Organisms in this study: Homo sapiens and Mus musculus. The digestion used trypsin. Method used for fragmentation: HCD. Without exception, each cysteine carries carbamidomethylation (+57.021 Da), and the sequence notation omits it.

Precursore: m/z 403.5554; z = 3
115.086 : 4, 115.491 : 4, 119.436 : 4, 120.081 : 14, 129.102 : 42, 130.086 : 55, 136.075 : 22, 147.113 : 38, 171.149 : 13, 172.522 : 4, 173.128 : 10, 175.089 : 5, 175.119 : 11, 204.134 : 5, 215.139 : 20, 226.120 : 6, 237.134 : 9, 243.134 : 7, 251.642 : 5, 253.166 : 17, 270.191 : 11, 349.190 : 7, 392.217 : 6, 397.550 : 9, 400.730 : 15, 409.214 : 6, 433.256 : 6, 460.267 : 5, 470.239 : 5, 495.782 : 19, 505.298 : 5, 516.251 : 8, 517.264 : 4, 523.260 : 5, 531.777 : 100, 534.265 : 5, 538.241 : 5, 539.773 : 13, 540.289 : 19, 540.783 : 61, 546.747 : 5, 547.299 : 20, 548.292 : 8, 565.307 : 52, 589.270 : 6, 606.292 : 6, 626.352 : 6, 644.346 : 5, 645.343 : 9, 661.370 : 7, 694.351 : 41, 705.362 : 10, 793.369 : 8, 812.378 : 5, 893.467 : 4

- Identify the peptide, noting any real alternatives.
  LRYNPRFDK - 99%

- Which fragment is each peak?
  b8++ = 531.777; y1-NH3 = 130.086; y4 = 565.307; y1-H2O = 129.102; y1 = 147.113; imm. Y = 136.075; b4 = 547.299; b2-NH3 = 253.166; b6++ = 400.730; imm. F = 120.081; y8-NH3++ = 539.773; b2 = 270.191; y5-NH3 = 645.343; prec-H2O+++ = 397.550; y8++ = 548.292; y3 = 409.214; b3 = 433.256; b6-NH3++ = 392.217; y7++ = 470.239; b5 = 644.346; b8-NH3++ = 523.260

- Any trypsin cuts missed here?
  2 missed, following R2 and R6.

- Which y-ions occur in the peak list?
  y1, y3, y4, y7 and y8.